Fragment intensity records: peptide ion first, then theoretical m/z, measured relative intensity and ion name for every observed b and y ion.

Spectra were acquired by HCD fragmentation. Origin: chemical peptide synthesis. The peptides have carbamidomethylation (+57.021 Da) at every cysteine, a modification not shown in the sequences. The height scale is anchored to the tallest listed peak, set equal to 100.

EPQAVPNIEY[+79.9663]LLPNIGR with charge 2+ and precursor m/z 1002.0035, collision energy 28
227.103  1 b2
232.140  6 y2
345.224  1 y3
355.161  3 b3
426.198  16 b4
459.267  1 y4
525.267  27 b5
556.320  39 y5
669.404  6 y6
739.874  19 y12++
782.488  3 y7
789.408  3 y13++
849.446  1 b8
1025.518  5 y8
1154.561  6 y9
1267.645  4 y10
1478.740  100 y12
1577.809  5 y13
1648.846  2 y14

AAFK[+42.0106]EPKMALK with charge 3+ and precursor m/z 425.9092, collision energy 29
143.081  30 b2
147.113  28 y1
260.197  11 y2
331.234  9 y3
344.215  14 y6++
460.255  1 b4
462.274  11 y4
493.789  61 y8++
567.323  100 y9++
590.369  4 y5
602.842  40 y10++
687.422  58 y6
816.465  30 y7
945.486  5 b8
986.570  11 y8

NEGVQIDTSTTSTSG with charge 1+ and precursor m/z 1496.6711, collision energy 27
400.183  45 b4
528.241  56 b5
641.325  100 b6
756.352  61 b7
856.353  29 y9
857.400  64 b8
944.432  36 b9
969.437  47 y10
1045.480  29 b10
1097.496  61 y11
1146.527  48 b11
1233.559  34 b12

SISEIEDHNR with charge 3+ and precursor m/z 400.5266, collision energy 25
175.119  3 y1
201.123  13 b2
213.614  1 y3++
271.128  2 y4++
289.162  5 y2
335.649  2 y5++
392.191  28 y6++
426.221  10 y3
456.712  6 y7++
500.228  100 y8++
541.248  13 y4
556.770  1 y9++
670.290  27 y5
783.374  20 y6

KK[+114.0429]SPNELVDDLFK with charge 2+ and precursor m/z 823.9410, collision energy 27
147.113  28 y1
294.181  44 y2
371.240  66 b2
407.265  22 y3
458.272  27 b3
522.292  24 y4
637.319  25 y5
677.354  24 b11++
736.388  19 y6
750.888  22 b12++
759.894  45 y12++
911.495  16 b7
1010.563  14 b8
1125.590  33 b9
1189.610  77 y10
1240.617  36 b10
1276.642  100 y11
1353.701  25 b11
1500.769  24 b12

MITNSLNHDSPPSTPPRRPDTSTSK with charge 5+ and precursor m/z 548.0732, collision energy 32
147.113  21 y1
234.145  7 y2
245.132  58 b2
335.193  4 y3
346.180  5 b3
414.558  4 y11+++
509.602  12 y14+++
523.272  25 y5
524.281  9 y9++
541.953  58 y15+++
547.254  4 b5
570.964  25 y16+++
609.306  25 y17+++
621.333  16 y11++
654.992  70 y18+++
671.857  7 y12++
693.007  51 y19+++
700.353  9 b19+++
715.373  19 y13++
730.701  16 y20+++
735.352  5 y7
759.712  100 y21+++
763.900  89 y14++
774.381  4 b7
797.726  72 y22+++
801.389  9 b22+++
812.426  51 y15++
831.409  65 y23+++
835.071  14 b23+++
855.942  60 y16++
891.453  4 y8
913.456  37 y17++
981.985  12 y18++
1039.006  7 y19++

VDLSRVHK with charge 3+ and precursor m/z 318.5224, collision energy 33
147.113  57 y1
215.103  10 b2
284.172  17 y2
313.690  5 y5++
370.232  13 y6++
383.240  5 y3
427.746  14 y7++
539.341  9 y4
571.320  39 b5
626.373  100 y5
739.457  6 y6

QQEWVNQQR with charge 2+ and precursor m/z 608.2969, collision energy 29
175.119  13 y1
257.124  13 b2
303.178  14 y2
386.167  6 b3
415.717  5 y6++
431.236  17 y3
544.268  1 y8++
545.279  100 y4
572.246  2 b4
644.347  84 y5
830.427  63 y6
959.469  71 y7
1087.528  4 y8

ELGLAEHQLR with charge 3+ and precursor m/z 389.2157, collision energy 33
175.119  30 y1
243.134  2 b2
277.164  100 y4++
288.203  25 y2
341.685  16 y5++
377.204  84 y6++
416.262  60 y3
433.746  14 y7++
462.257  39 y8++
553.320  98 y4
682.363  46 y5
753.400  72 y6
923.506  2 y8

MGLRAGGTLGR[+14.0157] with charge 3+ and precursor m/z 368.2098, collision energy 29
189.135  10 y1
246.156  9 y2
359.240  6 y3
401.238  3 y8++
457.780  10 y9++
486.291  100 y10++
517.309  3 y5
574.331  6 y6
645.368  9 y7
801.469  1 y8

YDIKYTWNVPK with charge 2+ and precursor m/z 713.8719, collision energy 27
147.113  4 y1
244.166  100 y2
279.098  22 b2
343.234  6 y3
392.182  9 b3
457.277  4 y4
518.285  20 y8++
520.277  7 b4
542.759  4 b8++
574.827  67 y9++
632.340  12 y10++
643.356  7 y5
683.340  11 b5
744.404  24 y6
784.388  5 b6
907.467  62 y7
970.467  4 b7
1035.562  21 y8
1084.510  9 b8
1148.646  6 y9
1183.578  31 b9

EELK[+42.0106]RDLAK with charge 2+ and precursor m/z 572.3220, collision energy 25
147.113  75 y1
218.150  33 y2
331.234  52 y3
443.279  46 y7++
463.751  10 b7++
507.801  33 y8++
602.362  12 y5
813.410  68 b6
885.552  17 y7
926.494  44 b7
997.531  100 b8

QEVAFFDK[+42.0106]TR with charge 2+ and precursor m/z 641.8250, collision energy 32
175.119  14 y1
258.108  38 b2
357.177  20 b3
428.214  9 b4
446.272  26 y3
561.299  37 y4
708.367  98 y5
855.436  92 y6
926.473  100 y7
1025.542  75 y8
1154.584  7 y9

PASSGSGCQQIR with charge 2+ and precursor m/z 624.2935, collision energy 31
169.097  45 b2
175.119  13 y1
256.129  24 b3
288.203  5 y2
343.161  5 b4
416.262  5 y3
496.733  5 y9++
540.249  7 y10++
544.320  4 y4
575.767  4 y11++
704.351  5 y5
761.372  23 y6
848.404  20 y7
905.426  40 y8
992.458  37 y9
1079.490  100 y10
1150.527  39 y11